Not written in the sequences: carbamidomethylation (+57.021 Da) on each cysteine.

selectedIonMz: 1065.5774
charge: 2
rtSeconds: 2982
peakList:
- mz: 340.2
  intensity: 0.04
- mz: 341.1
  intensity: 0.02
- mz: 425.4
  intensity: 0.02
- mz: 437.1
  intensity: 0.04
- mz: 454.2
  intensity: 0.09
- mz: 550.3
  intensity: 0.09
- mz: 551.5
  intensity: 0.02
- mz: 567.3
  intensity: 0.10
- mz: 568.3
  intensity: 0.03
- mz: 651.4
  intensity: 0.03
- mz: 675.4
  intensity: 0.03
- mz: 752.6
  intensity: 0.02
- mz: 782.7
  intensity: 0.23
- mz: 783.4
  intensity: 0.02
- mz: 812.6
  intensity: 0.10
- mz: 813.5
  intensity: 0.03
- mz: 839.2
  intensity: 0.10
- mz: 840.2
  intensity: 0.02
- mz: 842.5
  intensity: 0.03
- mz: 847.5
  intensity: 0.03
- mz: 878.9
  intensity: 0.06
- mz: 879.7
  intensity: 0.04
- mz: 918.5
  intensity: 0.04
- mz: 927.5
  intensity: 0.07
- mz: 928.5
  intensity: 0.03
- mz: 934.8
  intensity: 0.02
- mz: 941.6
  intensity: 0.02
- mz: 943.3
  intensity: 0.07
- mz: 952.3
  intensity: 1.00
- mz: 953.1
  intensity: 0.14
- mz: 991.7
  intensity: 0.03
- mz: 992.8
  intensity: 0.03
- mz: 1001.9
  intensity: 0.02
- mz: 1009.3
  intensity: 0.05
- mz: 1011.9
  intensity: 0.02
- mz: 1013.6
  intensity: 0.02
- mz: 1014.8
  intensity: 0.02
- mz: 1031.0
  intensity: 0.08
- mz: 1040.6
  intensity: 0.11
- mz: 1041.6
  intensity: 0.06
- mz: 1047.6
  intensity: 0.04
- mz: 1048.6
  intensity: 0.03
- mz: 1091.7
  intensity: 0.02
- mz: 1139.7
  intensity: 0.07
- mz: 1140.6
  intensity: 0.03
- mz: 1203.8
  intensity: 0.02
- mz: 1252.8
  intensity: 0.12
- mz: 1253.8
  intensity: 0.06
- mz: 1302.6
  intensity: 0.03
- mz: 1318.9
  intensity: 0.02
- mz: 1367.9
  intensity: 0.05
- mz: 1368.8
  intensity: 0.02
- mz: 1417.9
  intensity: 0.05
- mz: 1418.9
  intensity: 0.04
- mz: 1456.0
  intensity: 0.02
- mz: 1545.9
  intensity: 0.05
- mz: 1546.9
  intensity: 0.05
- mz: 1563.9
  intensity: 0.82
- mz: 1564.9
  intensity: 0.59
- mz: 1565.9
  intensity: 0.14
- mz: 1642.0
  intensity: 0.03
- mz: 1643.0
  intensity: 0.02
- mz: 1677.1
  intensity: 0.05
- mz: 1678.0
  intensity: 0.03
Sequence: INPEIPVDLVIDHSVQVDK (confidence 99%)
Molecular formula: C95H156N24O31; Monoisotopic mass: 2129.1368 Da; Matched intensity: 77%; Bond coverage: 12 of 18; Protein: Aconitate hydratase A (citB, P09339); Position in protein: 124-142; Precursor neutral mass: 2129.140 Da; Residues the ladder does not order: P3-E4, P6-V7, S14-V15, Q16-K19
Fragment matches:
454.2  b4
550.3  b5-NH3
551.5  b5-NH3 13C
567.3  b5
568.3  b5 13C
675.4  y6
782.7  y14²⁺
812.6  y7
813.5  y7 13C
839.2  y15²⁺
927.5  y8
928.5  y8 13C
952.3  y17²⁺
991.7  b9
1009.3  y18²⁺
1040.6  y9
1041.6  y9 13C
1139.7  y10
1140.6  y10 13C
1203.8  b11
1252.8  y11
1253.8  y11 13C
1318.9  b12
1367.9  y12
1368.8  y12 13C
1456.0  b13
1545.9  y14-H2O
1546.9  y14-NH3
1563.9  y14
1564.9  y14 13C
1642.0  b15
1643.0  b15 13C
1677.1  y15
1678.0  y15 13C

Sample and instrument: Sample origin: Bacillus subtilis subsp. subtilis str. 168. Sample conditions: strain: 168 trp+; material: cells (intracellular proteins); extract: Lys-C digest; method: LTQ Orbitrap Elite, CID. Method used for fragmentation: CID. Fragments were measured at unit resolution, so match them within 0.5 m/z.